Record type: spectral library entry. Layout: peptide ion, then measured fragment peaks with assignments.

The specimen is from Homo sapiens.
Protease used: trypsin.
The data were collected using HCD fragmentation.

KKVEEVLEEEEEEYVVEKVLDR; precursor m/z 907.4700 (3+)
101.071 109
102.055 212 imm. E
110.071 328
115.087 39
116.071 45
120.081 628
127.086 40
129.102 999 b2^2
130.065 91
130.086 121
133.043 44
136.075 519 imm. Y
141.065 36
141.102 81
143.117 119
147.112 169
155.081 111
158.092 109 y1-17
159.076 35
159.091 128
169.060 107
169.097 96
169.133 36
171.112 83
173.128 127
175.119 581 y1
183.113 68
183.150 183
185.092 43
185.165 44
186.087 167
186.123 34
187.143 90
199.071 39
199.180 73
200.139 82
201.122 170
211.144 143
212.103 37
213.086 108
213.160 77
215.139 109
226.118 73
228.133 47
229.117 72
235.143 44
240.096 38
240.133 47
241.081 131
242.185 39
243.133 80
244.164 39
245.128 44
254.149 41
256.092 44
257.195 45 b2
259.092 170
288.201 47
294.179 68
315.130 126
352.113 35
356.262 41 b3
358.160 47 int. VEE
370.125 44 int. EEE-18
388.134 83 int. EEE
403.230 75 y3
502.295 115 y4
506.257 91
560.819 38 y9^2
564.314 35
630.387 129 y5
672.337 36
713.415 37 b6
713.638 87
734.345 39
735.226 34
735.885 79
736.390 304
751.343 129
753.236 38
759.435 262 y6
810.397 35 y13-17^2
833.413 34
858.506 381 y7
863.424 34
864.436 38
888.478 39
943.501 34
948.429 70
957.575 216 y8
958.567 112
961.482 45
1041.513 35
1055.025 37
1120.631 150 y9
1175.565 104
1213.621 35 b10
1249.665 43 y10
1471.738 47 b12
1498.774 68
Probability correct: 0.99